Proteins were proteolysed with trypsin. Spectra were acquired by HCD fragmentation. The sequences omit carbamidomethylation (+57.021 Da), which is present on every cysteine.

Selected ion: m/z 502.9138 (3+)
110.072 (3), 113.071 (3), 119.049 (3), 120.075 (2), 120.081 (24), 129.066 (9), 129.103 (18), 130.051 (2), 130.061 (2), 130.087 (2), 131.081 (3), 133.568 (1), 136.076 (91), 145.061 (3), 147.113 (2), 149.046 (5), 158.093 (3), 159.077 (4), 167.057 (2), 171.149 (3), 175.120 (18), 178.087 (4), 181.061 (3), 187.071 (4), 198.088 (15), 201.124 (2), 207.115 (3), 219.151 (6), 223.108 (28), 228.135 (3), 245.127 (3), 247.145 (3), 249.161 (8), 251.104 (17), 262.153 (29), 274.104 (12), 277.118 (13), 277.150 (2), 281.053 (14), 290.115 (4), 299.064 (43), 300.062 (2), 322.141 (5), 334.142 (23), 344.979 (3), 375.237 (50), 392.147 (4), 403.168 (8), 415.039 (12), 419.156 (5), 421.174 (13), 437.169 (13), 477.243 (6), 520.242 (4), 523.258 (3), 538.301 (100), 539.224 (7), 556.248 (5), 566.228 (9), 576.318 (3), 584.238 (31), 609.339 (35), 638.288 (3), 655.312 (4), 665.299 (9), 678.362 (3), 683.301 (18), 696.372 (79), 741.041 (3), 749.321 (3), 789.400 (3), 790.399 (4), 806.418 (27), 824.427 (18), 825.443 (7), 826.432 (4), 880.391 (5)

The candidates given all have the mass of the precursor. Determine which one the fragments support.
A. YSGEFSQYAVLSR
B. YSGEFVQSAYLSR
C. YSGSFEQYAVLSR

YSGEFVQSAYLSR (B). Matches among the b and y ions: 6 for A, 11 for B and 4 for C.

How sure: confident, 99%
Fragment matches: y(4) (538.301), imm. Y (136.076), y(6) (696.372), y(3) (375.237), y(5) (609.339), b(5) (584.238), y(2) (262.153), a(2) (223.108), y(7)-18 (806.418), imm. F (120.081), int. GEF (334.142), b(6) (683.301), y(7) (824.427), y(1) (175.120), b(2) (251.104), b(4) (437.169), int. SGEF (421.174), int. EF (277.118), int. SGE (274.104), b(6)-18 (665.299), b(5)-18 (566.228), int. FV-28 (219.151), b(4)-18 (419.156), b(8)-18 (880.391), int. SAY (322.141), a(6) (655.312), int. SA (159.077), int. GE (187.071), b(3)-18 (290.115), y(1)-17 (158.093), int. FV (247.145), y(6)-18 (678.362), int. SG (145.061), int. VQ (228.135), y(2)-17 (245.127), int. SA-28 (131.081), int. LS (201.124)